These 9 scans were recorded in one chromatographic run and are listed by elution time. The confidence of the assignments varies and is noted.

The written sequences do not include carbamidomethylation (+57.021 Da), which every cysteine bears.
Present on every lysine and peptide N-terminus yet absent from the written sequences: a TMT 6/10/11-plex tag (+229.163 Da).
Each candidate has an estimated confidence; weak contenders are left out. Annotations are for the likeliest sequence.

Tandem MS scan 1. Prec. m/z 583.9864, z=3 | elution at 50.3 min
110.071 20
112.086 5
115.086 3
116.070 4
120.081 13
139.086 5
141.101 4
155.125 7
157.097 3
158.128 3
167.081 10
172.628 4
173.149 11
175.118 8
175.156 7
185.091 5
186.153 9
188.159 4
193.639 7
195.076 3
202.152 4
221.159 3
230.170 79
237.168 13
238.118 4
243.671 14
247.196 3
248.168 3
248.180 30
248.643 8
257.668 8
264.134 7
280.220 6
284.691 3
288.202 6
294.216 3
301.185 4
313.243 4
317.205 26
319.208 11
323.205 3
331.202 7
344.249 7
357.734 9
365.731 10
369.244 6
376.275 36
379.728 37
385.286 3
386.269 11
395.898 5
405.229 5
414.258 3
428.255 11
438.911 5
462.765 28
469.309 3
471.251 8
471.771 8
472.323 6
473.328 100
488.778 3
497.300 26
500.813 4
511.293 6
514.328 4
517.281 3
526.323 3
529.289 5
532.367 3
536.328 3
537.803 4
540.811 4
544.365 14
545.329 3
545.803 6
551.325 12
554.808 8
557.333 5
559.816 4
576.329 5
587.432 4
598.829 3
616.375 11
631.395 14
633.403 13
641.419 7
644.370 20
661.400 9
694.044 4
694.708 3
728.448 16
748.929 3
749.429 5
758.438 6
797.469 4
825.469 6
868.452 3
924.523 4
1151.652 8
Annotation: {"R-NH3 immonium": 112.086, "F immonium": 120.081, "PS-CO internal": 157.097, "PS-H2O internal": 167.081, "PS internal": 185.091, "b1(2+)": 193.639, "tag ion": 230.170, "y2(2+)": 237.168, "b2(2+)": 257.668, "b3(2+)": 331.202, "y1": 376.275, "b4(2+)": 379.728, "b1": 386.269, "b5(2+)": 428.255, "b6-H3PO4(2+)": 462.765, "y2": 473.328, "b2-NH3": 497.300, "b7-H3PO4(2+)": 511.293, "b2": 514.328, "y3": 544.365, "p-H3PO4(3+)": 551.325, "b8-H3PO4(2+)": 554.808, "y4": 631.395, "a3": 633.403, "b3-NH3": 644.370, "b3": 661.400, "y5": 728.448, "y6-H3PO4": 797.469, "b6-H3PO4": 924.523}
Proposed peptides: {"RQFPPS(+79.97)PSAPK": "firm, 99%"}

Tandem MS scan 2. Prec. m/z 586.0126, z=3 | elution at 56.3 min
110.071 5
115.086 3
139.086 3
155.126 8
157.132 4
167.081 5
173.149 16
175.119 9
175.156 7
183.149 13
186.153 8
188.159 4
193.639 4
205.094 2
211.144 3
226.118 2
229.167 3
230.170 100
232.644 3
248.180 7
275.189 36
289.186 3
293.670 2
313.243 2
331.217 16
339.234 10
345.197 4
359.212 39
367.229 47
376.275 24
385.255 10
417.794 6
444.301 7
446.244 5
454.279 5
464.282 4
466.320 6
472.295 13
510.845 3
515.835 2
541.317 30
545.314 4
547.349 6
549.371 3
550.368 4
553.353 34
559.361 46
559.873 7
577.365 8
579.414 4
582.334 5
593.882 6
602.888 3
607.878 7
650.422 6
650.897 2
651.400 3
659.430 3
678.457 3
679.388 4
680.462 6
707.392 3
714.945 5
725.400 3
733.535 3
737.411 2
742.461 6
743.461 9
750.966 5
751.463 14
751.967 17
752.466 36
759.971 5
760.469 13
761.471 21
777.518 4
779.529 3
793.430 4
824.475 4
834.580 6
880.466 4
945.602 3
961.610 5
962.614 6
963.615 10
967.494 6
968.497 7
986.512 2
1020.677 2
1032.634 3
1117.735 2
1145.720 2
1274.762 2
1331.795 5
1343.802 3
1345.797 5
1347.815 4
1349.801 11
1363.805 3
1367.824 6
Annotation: {"tag ion": 230.170, "a1": 331.217, "b1": 359.212, "y1": 376.275, "y3(2+)": 417.794, "a2": 444.301, "b2": 472.295, "y5(2+)": 510.845, "b3-H3PO4": 541.317, "y6-H2O(2+)": 550.368, "p-H3PO4(3+)": 553.353, "y7-H3PO4(2+)": 593.882, "y8-H3PO4(2+)": 650.422, "b5-H3PO4": 725.400, "y2": 733.535, "PSVTK internal": 742.461, "b6-H3PO4": 824.475, "y3": 834.580, "y5": 1020.677, "y6": 1117.735}
Proposed peptides: {"EIS(+79.97)PSVTKK": "firm, 99%"}

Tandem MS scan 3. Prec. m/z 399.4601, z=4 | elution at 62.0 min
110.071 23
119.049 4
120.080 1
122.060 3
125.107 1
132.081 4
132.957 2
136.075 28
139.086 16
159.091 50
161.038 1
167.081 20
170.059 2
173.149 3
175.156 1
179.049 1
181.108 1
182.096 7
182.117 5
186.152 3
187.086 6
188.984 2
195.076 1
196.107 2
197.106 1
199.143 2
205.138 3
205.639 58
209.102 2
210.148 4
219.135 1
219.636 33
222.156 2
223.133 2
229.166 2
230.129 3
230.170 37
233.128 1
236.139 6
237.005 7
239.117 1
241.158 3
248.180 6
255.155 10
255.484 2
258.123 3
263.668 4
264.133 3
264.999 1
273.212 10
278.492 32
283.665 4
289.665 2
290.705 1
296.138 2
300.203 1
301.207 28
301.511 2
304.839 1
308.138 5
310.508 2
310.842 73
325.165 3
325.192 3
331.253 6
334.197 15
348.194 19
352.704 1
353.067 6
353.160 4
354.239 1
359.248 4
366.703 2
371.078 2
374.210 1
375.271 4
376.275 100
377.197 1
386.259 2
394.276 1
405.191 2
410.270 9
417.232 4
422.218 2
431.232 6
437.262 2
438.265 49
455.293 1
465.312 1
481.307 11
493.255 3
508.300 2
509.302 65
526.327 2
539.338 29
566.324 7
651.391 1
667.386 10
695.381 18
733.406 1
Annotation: {"H immonium": 110.071, "Y immonium": 136.075, "W immonium": 159.091, "HA-CO internal": 181.108, "HA internal": 209.102, "b2(2+)": 219.636, "AW-CO internal": 230.129, "tag ion": 230.170, "b3(2+)": 255.155, "AW internal": 258.123, "a1": 273.212, "b1": 301.207, "b4(2+)": 348.194, "y1-NH3": 359.248, "y1": 376.275, "a2": 410.270, "b6-H3PO4(2+)": 431.232, "b2": 438.265, "a3": 481.307, "b3": 509.302, "y2": 539.338, "a4": 667.386, "b4": 695.381}
Proposed peptides: {"AHAWPS(+79.97)PYK": "firm, 99%"}

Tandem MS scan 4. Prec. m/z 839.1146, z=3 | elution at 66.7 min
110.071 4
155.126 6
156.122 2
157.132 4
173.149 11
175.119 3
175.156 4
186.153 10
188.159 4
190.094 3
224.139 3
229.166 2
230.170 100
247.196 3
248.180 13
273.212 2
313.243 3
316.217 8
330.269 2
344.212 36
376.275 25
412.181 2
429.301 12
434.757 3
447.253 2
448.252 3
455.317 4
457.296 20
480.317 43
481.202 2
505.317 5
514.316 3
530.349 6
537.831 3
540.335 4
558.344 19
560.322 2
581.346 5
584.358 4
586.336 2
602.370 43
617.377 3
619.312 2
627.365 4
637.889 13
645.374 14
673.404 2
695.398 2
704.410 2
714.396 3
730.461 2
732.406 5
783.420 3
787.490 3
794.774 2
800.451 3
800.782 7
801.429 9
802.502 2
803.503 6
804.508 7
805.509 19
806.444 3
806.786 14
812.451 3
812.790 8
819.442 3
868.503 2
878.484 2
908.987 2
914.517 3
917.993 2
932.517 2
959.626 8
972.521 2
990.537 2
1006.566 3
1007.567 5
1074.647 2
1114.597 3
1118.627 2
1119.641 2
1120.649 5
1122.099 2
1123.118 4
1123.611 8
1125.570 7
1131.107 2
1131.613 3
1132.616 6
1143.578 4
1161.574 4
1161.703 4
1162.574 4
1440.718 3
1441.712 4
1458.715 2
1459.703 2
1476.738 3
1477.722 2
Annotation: {"tag ion": 230.170, "a1": 316.217, "b1": 344.212, "y1": 376.275, "a2": 429.301, "KP internal": 455.317, "b2": 457.296, "y4(2+)": 480.317, "y2": 505.317, "a3": 530.349, "y5(2+)": 537.831, "b3-H2O": 540.335, "b3": 558.344, "SDK internal": 560.322, "y6(2+)": 581.346, "y3-H2O": 584.358, "y3": 602.370, "a4": 617.377, "b4-H2O": 627.365, "y7(2+)": 637.889, "b4": 645.374, "ISDK internal": 673.404, "y8(2+)": 695.398, "a5": 704.410, "b5-H2O": 714.396, "b5": 732.406, "y10-NH3(2+)": 800.451, "b6-H3PO4": 801.429, "b7-H3PO4": 914.517, "y4": 959.626, "y5": 1074.647, "b9-H3PO4": 1143.578, "b12-H3PO4": 1458.715}
Proposed peptides: {"NLTSSS(+79.97)LNDISDKPEK": "good, 95%"}

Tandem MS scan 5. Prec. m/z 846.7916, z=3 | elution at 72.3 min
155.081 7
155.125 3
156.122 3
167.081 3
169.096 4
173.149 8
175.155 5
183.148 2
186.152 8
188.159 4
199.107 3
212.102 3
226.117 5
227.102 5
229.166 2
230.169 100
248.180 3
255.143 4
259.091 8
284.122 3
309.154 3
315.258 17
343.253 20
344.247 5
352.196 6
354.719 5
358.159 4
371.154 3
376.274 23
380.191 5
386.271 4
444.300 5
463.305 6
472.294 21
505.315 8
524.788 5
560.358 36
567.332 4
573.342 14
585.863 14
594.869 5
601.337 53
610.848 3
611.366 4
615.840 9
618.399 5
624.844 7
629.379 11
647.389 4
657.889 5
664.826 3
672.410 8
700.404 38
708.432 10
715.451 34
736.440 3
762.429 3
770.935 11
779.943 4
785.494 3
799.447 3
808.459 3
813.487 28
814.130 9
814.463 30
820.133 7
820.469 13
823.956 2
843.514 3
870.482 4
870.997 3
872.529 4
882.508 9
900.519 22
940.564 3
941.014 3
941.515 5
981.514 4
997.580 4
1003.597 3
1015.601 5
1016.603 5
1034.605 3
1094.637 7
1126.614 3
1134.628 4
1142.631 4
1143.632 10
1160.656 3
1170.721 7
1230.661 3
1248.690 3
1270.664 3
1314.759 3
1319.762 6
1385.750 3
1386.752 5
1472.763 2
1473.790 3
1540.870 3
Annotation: {"PE-CO internal": 199.107, "PE internal": 227.102, "tag ion": 230.169, "EE internal": 259.091, "PEG internal": 284.122, "a1": 315.258, "b1": 343.253, "EEV internal": 358.159, "SPEG internal": 371.154, "y1": 376.274, "a2": 444.300, "y2": 463.305, "b2": 472.294, "y3": 560.358, "a3": 573.342, "y7-H3PO4(2+)": 585.863, "b3": 601.337, "y4-H2O": 629.379, "y4": 647.389, "y9-H3PO4(2+)": 657.889, "a4": 672.410, "b4": 700.404, "y11-H3PO4(2+)": 770.935, "a5": 785.494, "b5": 813.487, "p-H3PO4(3+)": 814.130, "y13-H3PO4(2+)": 870.997, "a6": 872.529, "b6-H2O": 882.508, "b6": 900.519, "b14-H3PO4(2+)": 941.014, "b14-H3PO4(2+) M+1": 941.515, "b7": 997.580, "b8": 1126.614, "y7-H3PO4": 1170.721, "b10": 1270.664, "y11-H3PO4": 1540.870}
Proposed peptides: {"IEEVLSPEGSPS(+79.97)KSPSK": "tentative, 60%", "IEEVLSPEGSPSKS(+79.97)PSK": "speculative, 25%", "IEEVLSPEGS(+79.97)PSKSPSK": "speculative, 10%"}

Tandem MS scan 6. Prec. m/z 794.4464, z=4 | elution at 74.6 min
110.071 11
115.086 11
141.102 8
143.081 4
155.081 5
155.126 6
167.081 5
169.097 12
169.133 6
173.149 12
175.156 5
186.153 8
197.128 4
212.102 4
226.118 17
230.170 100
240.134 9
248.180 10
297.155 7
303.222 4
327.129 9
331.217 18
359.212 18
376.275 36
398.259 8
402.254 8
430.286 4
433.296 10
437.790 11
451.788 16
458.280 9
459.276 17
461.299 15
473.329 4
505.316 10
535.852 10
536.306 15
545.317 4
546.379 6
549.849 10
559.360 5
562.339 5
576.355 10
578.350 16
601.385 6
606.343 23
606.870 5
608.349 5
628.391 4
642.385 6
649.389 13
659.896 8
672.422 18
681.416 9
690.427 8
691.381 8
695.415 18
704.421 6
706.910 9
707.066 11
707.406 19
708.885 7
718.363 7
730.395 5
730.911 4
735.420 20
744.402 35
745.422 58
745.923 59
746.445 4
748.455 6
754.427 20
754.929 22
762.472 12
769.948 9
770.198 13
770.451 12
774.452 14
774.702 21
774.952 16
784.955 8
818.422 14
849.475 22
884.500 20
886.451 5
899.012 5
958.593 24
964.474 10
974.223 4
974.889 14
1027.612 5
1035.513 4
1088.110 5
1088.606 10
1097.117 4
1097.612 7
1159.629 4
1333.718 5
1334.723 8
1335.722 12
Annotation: {"tag ion": 230.170, "a1": 331.217, "b1": 359.212, "y1": 376.275, "a2": 430.286, "b4(2+)": 451.788, "b2": 458.280, "y2": 536.306, "b3": 545.317, "b6(2+)": 549.849, "b8(2+)": 606.870, "b9(2+)": 642.385, "y3": 649.389, "y10-H3PO4(2+)": 690.427, "b10(2+)": 706.910, "b11(2+)": 735.420, "y4": 762.472, "p-H3PO4(4+)": 769.948, "p-H3PO4(4+) M+1": 770.198, "p-H3PO4(4+) M+2": 770.451, "b12(2+)": 784.955, "b13(2+)": 849.475, "b14(2+)": 899.012, "y6": 958.593, "y7-H3PO4": 1027.612, "y19-H3PO4(2+)": 1088.110, "y19-H3PO4(2+) M+1": 1088.606}
Proposed peptides: {"EVSKPVGGAEGVEVPRS(+79.97)PVLLCK": "firm, 99%"}

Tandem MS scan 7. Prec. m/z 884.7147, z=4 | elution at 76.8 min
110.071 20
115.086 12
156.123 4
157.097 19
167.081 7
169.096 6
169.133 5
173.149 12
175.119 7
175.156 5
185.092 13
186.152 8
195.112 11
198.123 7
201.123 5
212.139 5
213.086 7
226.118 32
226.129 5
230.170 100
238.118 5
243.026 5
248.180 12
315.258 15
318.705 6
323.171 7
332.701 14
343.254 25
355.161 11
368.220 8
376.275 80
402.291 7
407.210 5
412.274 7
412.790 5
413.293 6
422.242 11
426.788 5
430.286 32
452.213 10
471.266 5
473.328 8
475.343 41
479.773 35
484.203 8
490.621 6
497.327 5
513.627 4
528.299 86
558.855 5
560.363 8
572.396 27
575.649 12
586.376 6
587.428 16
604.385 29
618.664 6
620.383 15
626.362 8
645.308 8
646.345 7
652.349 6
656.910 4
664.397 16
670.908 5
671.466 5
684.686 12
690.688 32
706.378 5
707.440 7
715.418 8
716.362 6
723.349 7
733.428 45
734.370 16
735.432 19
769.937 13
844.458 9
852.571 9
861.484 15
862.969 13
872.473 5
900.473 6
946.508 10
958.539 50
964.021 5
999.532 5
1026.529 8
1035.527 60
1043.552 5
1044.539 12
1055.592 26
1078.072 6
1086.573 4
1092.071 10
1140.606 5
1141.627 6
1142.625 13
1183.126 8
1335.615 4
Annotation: {"H immonium": 110.071, "SP-CO internal": 157.097, "SP-H2O internal": 167.081, "SP internal": 185.092, "PP internal": 195.112, "PQ-CO internal": 198.123, "IS internal": 201.123, "PQ internal": 226.118, "tag ion": 230.170, "a1": 315.258, "PPQ internal": 323.171, "b4(2+)": 332.701, "b1": 343.254, "PQE internal": 355.161, "b5(2+)": 368.220, "y1": 376.275, "a2": 402.291, "b2-H2O": 412.274, "y5-H2O(2+)": 422.242, "b2": 430.286, "PPQE internal": 452.213, "y2": 475.343, "y6(2+)": 479.773, "PQEE internal": 484.203, "b9(3+)": 490.621, "y7(2+)": 528.299, "y3-H2O": 586.376, "y3": 604.385, "b7(2+)": 620.383, "b4": 664.397, "b8(2+)": 670.908, "a5": 707.440, "y4-H2O": 715.418, "b15(3+)": 723.349, "y4": 733.428, "b5": 735.432, "b10-H3PO4(2+)": 769.937, "y5-NH3": 844.458, "y5": 861.484, "b12-H3PO4(2+)": 862.969, "y6": 958.539, "b15-H3PO4(2+)": 1035.527, "y7": 1055.592, "b16-H3PO4(2+)": 1092.071, "y8": 1142.625}
Proposed peptides: {"LSPHAFKTES(+79.97)GEETDLISPPQEEVK": "fair, 80%", "LSPHAFKT(+79.97)ESGEETDLISPPQEEVK": "speculative, 5%"}

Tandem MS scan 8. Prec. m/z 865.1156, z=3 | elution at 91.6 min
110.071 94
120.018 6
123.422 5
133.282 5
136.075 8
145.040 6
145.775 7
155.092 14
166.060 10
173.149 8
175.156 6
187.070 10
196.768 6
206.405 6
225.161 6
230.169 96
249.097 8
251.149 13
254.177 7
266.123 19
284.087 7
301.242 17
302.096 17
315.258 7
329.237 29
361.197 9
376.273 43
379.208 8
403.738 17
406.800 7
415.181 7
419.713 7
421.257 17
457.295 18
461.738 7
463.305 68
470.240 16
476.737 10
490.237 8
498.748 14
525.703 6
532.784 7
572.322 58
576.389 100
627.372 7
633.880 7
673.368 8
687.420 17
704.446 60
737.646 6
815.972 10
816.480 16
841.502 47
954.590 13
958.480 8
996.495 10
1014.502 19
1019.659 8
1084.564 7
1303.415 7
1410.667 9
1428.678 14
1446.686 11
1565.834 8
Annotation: {"H immonium": 110.071, "GE internal": 187.070, "tag ion": 230.169, "IH internal": 251.149, "HQ internal": 266.123, "GED-H2O internal": 284.087, "a1": 301.242, "GED internal": 302.096, "b1": 329.237, "y1": 376.273, "IHQ internal": 379.208, "LGED internal": 415.181, "y5(2+)": 421.257, "b2": 457.295, "y2": 463.305, "b3": 572.322, "y3": 576.389, "b4": 673.368, "y4-NH3": 687.420, "y4": 704.446, "y5": 841.502, "y6": 954.590, "b8-H3PO4": 1014.502, "b12-H3PO4": 1428.678}
Proposed peptides: {"VQDTS(+79.97)NTGLGEDIIHQLSK": "fair, 70%", "VQDTSNT(+79.97)GLGEDIIHQLSK": "speculative, 25%"}

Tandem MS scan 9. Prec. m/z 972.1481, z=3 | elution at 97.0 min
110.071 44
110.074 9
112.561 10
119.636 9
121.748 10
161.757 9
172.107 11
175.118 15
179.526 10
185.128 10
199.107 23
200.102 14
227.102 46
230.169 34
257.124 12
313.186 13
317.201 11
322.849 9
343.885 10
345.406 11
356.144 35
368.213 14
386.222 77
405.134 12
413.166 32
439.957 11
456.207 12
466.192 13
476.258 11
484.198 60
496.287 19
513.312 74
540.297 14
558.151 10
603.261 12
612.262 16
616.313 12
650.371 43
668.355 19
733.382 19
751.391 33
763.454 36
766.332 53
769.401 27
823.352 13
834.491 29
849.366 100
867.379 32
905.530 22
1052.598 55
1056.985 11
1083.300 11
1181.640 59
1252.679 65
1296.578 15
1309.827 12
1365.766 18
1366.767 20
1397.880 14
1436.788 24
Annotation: {"H immonium": 110.071, "AQ-CO internal": 172.107, "y1": 175.118, "AL internal": 185.128, "TP internal": 199.107, "AQ internal": 200.102, "PE internal": 227.102, "tag ion": 230.169, "GAQ internal": 257.124, "QAL internal": 313.186, "b1": 317.201, "PEE internal": 356.144, "b2-H3PO4": 386.222, "PEEG internal": 413.166, "a2": 456.207, "b2-H2O": 466.192, "b2": 484.198, "y5-NH3": 496.287, "y5": 513.312, "b4-H3PO4": 540.297, "PEEGAQ internal": 612.262, "y6": 650.371, "b5-H3PO4": 668.355, "y7": 763.454, "b5": 766.332, "b6-H3PO4": 769.401, "y8": 834.491, "b6-H2O": 849.366, "b6": 867.379, "y9": 905.530, "y10": 1052.598, "y11": 1181.640, "y12": 1252.679, "y13": 1365.766, "y13 M+1": 1366.767, "y14": 1436.788}
Proposed peptides: {"SS(+79.97)PGQTPEEGAQALAEFAALHGPALR": "firm, 98%"}

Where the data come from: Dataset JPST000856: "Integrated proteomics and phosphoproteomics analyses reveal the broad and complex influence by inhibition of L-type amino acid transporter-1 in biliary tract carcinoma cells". Source organism: Homo sapiens. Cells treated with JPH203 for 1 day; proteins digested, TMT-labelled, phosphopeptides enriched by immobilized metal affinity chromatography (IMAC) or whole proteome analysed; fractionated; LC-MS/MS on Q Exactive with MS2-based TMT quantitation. Experimental condition: strain: HuCCT1; material: biliary tract cancer cells; extract: IMAC phosphopeptide enrichment. Enzymatic digestion was performed using trypsin. Spectra were acquired on Q Exactive.